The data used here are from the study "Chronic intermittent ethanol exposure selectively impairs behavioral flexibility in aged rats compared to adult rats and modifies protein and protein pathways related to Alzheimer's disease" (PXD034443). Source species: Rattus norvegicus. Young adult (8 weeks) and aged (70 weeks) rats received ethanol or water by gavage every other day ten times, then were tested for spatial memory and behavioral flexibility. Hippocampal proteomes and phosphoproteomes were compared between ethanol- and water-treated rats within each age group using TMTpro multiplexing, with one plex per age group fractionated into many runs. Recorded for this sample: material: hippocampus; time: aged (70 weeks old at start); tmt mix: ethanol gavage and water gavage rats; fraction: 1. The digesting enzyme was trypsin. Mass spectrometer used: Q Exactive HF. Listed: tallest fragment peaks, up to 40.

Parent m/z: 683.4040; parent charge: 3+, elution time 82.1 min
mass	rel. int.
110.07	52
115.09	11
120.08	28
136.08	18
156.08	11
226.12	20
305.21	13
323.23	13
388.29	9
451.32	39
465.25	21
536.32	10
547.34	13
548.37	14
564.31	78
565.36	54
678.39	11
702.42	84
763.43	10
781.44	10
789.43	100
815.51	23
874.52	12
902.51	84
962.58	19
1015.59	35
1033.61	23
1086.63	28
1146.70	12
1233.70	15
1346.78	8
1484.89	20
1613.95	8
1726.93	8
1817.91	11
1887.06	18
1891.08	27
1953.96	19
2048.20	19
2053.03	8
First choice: (+304.21)-C(+57.02)VPQIIAFLHNK(+304.21)
Confidence in the match: 99%
Modifications: a TMTpro tag on the N-terminus, carbamidomethylation on C1 and a TMTpro tag on K12
Chemical formula: C82[13C]14H156N20[15N]4O22S
Calculated monoisotopic mass: 2047.1898 Da
Share of listed intensity explained: 79%
Backbone bonds with an ion: 10 of 11
Neutral mass: 2047.190 Da
Residues the ladder does not order: P3-Q4
Peak identities:
110.07 → imm. H
120.08 → imm. F
226.12 → int(PQ)
305.21 → intact tag
451.32 → y1
465.25 → b1
536.32 → a2
564.31 → b2
565.36 → y2
702.42 → y3
789.43 → b4
815.51 → y4
874.52 → a5
902.51 → b5
962.58 → y5
1015.59 → b6
1033.61 → y6
1086.63 → b7
1146.70 → y7
1233.70 → b8
1346.78 → b9
1484.89 → y10
2048.20 → precursor